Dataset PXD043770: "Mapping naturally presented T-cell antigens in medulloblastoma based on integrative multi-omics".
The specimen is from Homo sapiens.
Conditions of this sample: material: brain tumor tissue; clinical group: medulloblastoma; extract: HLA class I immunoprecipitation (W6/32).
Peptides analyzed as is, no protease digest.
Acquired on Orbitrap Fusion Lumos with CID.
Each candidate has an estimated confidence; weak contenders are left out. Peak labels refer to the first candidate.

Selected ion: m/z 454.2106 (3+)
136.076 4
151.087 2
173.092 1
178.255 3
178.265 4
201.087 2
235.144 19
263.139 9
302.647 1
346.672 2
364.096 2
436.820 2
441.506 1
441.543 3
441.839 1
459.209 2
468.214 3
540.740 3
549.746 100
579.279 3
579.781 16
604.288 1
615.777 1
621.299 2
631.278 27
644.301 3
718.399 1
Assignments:
621.299  y5
346.672  y6(2+)
468.214  y8(2+)
549.746  y9(2+)
631.278  y10(2+)
263.139  b2
459.209  y8-18(2+)
540.740  y9-18(2+)
235.144  a2
173.092  internal-EA-28
201.087  internal-EA
136.076  imm Y
Top hit: VYYNEASSHKY [99%]
Mods: none
Molecular formula: C62H85N15O20
Precursor mass error: +0.3 ppm
Share of listed intensity explained: 80%
Protein's organism: Homo sapiens
Measured neutral mass: 1359.610 Da
Order not shown by the fragments: N4-E5, S7-Y11